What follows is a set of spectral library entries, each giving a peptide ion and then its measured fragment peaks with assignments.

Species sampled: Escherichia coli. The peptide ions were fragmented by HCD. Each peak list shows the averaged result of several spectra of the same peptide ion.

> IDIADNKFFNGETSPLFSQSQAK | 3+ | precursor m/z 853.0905
102.055 = 9 (imm. E)
110.072 = 15
120.081 = 50 (imm. F)
129.102 = 35 (y1-H2O)
130.086 = 14 (y1-NH3)
136.076 = 24
147.113 = 31 (y1)
159.092 = 9
171.077 = 9
171.113 = 14
175.119 = 11
183.113 = 7
183.150 = 55 (PL-CO internal)
191.118 = 16
199.180 = 10
201.123 = 20 (a2)
211.144 = 40 (PL internal)
215.139 = 8
218.150 = 9 (y2)
219.113 = 12
228.134 = 10
229.118 = 36 (b2)
234.124 = 12
260.197 = 9
272.171 = 28
325.187 = 31
342.203 = 17 (b3)
412.218 = 21
413.229 = 10
433.241 = 15 (y4)
462.257 = 18
503.272 = 45 (y9²⁺)
546.787 = 10 (y10²⁺)
561.304 = 10 (y5)
571.303 = 12
596.296 = 7
648.332 = 40 (y6)
724.342 = 8 (b13-H2O²⁺)
734.865 = 26
743.373 = 78
770.389 = 9
779.389 = 9
795.400 = 54 (y7)
835.410 = 16
836.406 = 18
843.929 = 22
844.915 = 13
846.472 = 11
847.451 = 10
887.446 = 71
888.448 = 84
908.480 = 18 (y8)
961.504 = 27
962.495 = 13
1005.538 = 100 (y9)
1007.530 = 16
1064.530 = 13
1073.522 = 17
1074.539 = 29
1092.567 = 28 (y10)
1108.536 = 13 (y20²⁺)
1161.562 = 28 (b10-NH3)
1193.610 = 25 (y11)
1275.603 = 36
Match probability: 0.99

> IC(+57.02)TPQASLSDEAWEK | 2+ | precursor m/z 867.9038
120.081 = 7
129.102 = 14 (y1-H2O)
130.086 = 8 (y1-NH3)
131.118 = 43
147.113 = 19 (y1)
157.134 = 9
159.092 = 17 (imm. W)
171.076 = 16
175.119 = 9
183.113 = 33
198.124 = 10 (PQ-CO internal)
221.128 = 16
226.119 = 65 (PQ internal)
230.077 = 9
240.135 = 11
242.151 = 11
246.128 = 14 (a2)
249.124 = 20
257.095 = 22
258.146 = 16 (y2-H2O)
274.122 = 74 (b2)
276.156 = 13 (y2)
284.160 = 100
297.155 = 32 (PQA internal)
309.156 = 18
343.162 = 9
375.169 = 29 (b3)
462.236 = 29 (y3)
533.272 = 20 (y4)
662.315 = 28 (y5)
672.314 = 13 (y12-NH3²⁺)
680.823 = 50 (y12²⁺)
722.344 = 30 (y13-H2O²⁺)
777.341 = 20 (y6)
864.376 = 43 (y7)
977.457 = 27 (y8)
1064.487 = 48 (y9)
1127.520 = 9
1135.526 = 74 (y10)
1165.557 = 11
1263.590 = 12 (y11)
1264.617 = 12
1360.637 = 92 (y12)
1461.680 = 24 (y13)
Match probability: 0.99

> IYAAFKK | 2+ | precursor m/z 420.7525
69.071 = 4
70.066 = 11
72.081 = 8
74.061 = 2
84.045 = 2
84.081 = 10 (imm. K-NH3)
86.097 = 100 (imm. L/I)
101.072 = 3
102.055 = 2
110.072 = 5
115.087 = 1 (AA-CO internal)
120.081 = 12 (imm. F)
129.102 = 47 (y1-H2O)
130.087 = 5 (y1-NH3)
131.082 = 4
136.076 = 54 (imm. Y)
143.082 = 1 (AA internal)
143.118 = 6
147.113 = 8 (y1)
159.077 = 2
173.129 = 3
175.119 = 6
207.113 = 2 (YA-CO internal)
235.108 = 4 (YA internal)
245.129 = 1
249.160 = 45 (a2)
257.197 = 3 (y2-H2O)
275.208 = 11 (y2)
276.171 = 15 (FK internal)
277.154 = 10 (b2)
290.150 = 3 (AAF internal)
306.145 = 7 (YAA internal)
347.208 = 1 (AFK internal)
348.192 = 2 (b3)
364.212 = 2 (y6²⁺)
418.246 = 1 (AAFK internal)
425.218 = 3
436.256 = 2
453.214 = 2 (YAAF internal)
493.313 = 7 (y4)
564.351 = 34 (y5)
570.373 = 4
727.413 = 19 (y6)
Match probability: 0.99

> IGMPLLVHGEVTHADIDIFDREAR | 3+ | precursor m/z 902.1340
186.169 = 19
211.144 = 24
213.160 = 89
233.128 = 12
246.091 = 12
246.156 = 30 (y2)
261.124 = 11
266.153 = 21 (y4²⁺)
272.125 = 17
283.144 = 48
284.197 = 100
311.139 = 30
324.228 = 28 (PLL internal)
339.203 = 12
341.219 = 14
355.271 = 19
359.174 = 11
389.182 = 15
399.208 = 15 (b4)
453.744 = 21 (y7²⁺)
454.236 = 25
525.267 = 23
531.301 = 18 (y4)
567.799 = 15 (y9²⁺)
708.370 = 12
735.406 = 41
736.408 = 73
772.396 = 56
786.417 = 13
801.752 = 43 (y21³⁺)
866.387 = 12
892.490 = 22
898.468 = 21
899.471 = 55
900.471 = 72
922.450 = 48 (y16²⁺)
937.426 = 16
990.980 = 76 (y17²⁺)
998.545 = 25
999.546 = 33
1040.516 = 37 (y18²⁺)
1097.059 = 15 (y19²⁺)
1134.589 = 11 (y9)
1145.605 = 23
1146.613 = 39
1153.596 = 14 (y20²⁺)
1160.571 = 38
1161.573 = 38
1192.634 = 21
1199.521 = 12
1200.527 = 14
1202.128 = 23 (y21²⁺)
1247.655 = 20
1248.659 = 22
1291.700 = 14
1329.567 = 11
1362.705 = 16
1401.707 = 17
1402.713 = 19
1417.720 = 15
1418.725 = 46
1419.728 = 76
1492.629 = 14
1589.824 = 16
Match probability: 0.99

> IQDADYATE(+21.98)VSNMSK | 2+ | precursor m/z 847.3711
101.071 = 23 (imm. Q)
104.053 = 30 (imm. M)
110.072 = 14
129.103 = 60 (y1-H2O)
130.087 = 37 (y1-NH3)
131.118 = 100
136.076 = 38 (imm. Y)
147.113 = 58 (y1)
175.087 = 28
175.119 = 25
185.165 = 39
202.083 = 12 (SN internal)
208.097 = 18
213.160 = 18
214.156 = 11 (a2)
216.098 = 11 (QD-CO internal)
216.135 = 18 (y2-H2O)
225.124 = 33 (b2-NH3)
226.083 = 10
227.066 = 14
234.145 = 81 (y2)
242.150 = 69 (b2)
244.093 = 51 (QD internal)
262.119 = 18
290.114 = 20
302.099 = 10 (DAD internal)
315.131 = 14 (QDA internal)
357.177 = 48 (b3)
365.186 = 22 (y3)
412.147 = 14
413.132 = 15
430.159 = 13 (QDAD internal)
565.224 = 23
566.264 = 12 (y5)
588.244 = 18
669.310 = 13
687.312 = 20
781.830 = 11 (y14-H2O²⁺)
782.320 = 21 (y14-NH3²⁺)
816.352 = 13 (y7)
860.349 = 13
917.405 = 28 (y8)
988.440 = 42 (y9)
1023.410 = 23
1029.413 = 21 (b9)
1088.419 = 11
1138.437 = 14
1151.502 = 66 (y10)
1191.478 = 15
1209.469 = 15
1216.493 = 11
1249.525 = 11
1266.528 = 38 (y11)
1301.561 = 17 (a12)
1319.546 = 11 (y12-H2O)
1324.499 = 26
1329.559 = 25 (b12)
1337.569 = 44 (y12)
1432.600 = 23
1434.584 = 17 (y13-H2O)
1435.567 = 22 (y13-NH3)
1452.593 = 96 (y13)
1563.630 = 19 (y14-NH3)
1580.657 = 16 (y14)
Match probability: 0.99

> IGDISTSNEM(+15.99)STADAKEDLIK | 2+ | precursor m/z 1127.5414
175.119 = 15
201.123 = 21 (IS internal)
258.145 = 5 (a3)
260.197 = 25 (y2)
286.140 = 91 (b3)
355.162 = 20
371.229 = 52 (a4)
373.281 = 29 (y3)
399.225 = 14 (b4)
439.184 = 9
456.210 = 11
468.246 = 9 (b5-H2O)
474.220 = 5
486.259 = 18 (b5)
488.308 = 23 (y4)
569.292 = 8 (b6-H2O)
599.343 = 11 (y5-H2O)
617.352 = 27 (y5)
670.379 = 12
745.450 = 26 (y6)
816.484 = 66 (y7)
884.920 = 18 (y16²⁺)
896.438 = 14 (y17-CH4SO²⁺)
917.421 = 19 (b9)
919.436 = 9 (y17-H2O²⁺)
920.428 = 6
928.436 = 37 (y17²⁺)
931.517 = 28 (y8)
941.407 = 15 (b18²⁺)
952.979 = 14 (y18-CH4SO²⁺)
984.978 = 28 (y18²⁺)
1002.551 = 31 (y9)
1038.539 = 14
1042.993 = 6
1071.001 = 16 (y20²⁺)
1078.033 = 9
1086.543 = 9
1087.030 = 21
1095.545 = 100 (parent-CH4SO²⁺)
1103.601 = 24 (y10)
1109.560 = 14
1110.038 = 16
1118.537 = 25 (parent-H2O²⁺)
1190.632 = 45 (y11)
1246.555 = 29
1273.668 = 20 (y12-CH4SO)
1302.637 = 6
1337.665 = 32 (y12)
1402.712 = 13 (y13-CH4SO)
1438.609 = 12 (b14)
1466.705 = 20 (y13)
1580.751 = 29 (y14)
1603.774 = 24 (y15-CH4SO)
1667.788 = 40 (y15)
1704.831 = 14 (y16-CH4SO)
1768.821 = 25 (y16)
1791.863 = 19 (y17-CH4SO)
1855.865 = 26 (y17)
Match probability: 0.99